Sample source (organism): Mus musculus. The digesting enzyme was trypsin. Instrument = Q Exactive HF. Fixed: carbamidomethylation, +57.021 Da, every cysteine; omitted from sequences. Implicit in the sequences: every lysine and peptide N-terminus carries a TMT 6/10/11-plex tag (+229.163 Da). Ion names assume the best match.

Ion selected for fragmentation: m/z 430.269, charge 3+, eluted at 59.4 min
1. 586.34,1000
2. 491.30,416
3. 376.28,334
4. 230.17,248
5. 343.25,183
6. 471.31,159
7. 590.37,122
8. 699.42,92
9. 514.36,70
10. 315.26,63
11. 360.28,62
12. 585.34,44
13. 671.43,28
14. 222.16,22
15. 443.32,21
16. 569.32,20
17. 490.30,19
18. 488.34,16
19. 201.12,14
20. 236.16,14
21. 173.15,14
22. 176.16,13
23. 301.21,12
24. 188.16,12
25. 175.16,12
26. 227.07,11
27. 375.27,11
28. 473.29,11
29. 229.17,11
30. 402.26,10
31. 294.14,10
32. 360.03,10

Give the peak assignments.
y1 376.28 | y2 491.30 | y3 590.37 | b1 343.25 | b2 471.31 | b3 586.34 | b4 699.42 | y2-H2O 473.29 | b3-NH3 569.32 | a1 315.26 | a2 443.32 | a4 671.43 | whole tag 230.17

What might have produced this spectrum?
LQDLVDK, 0.99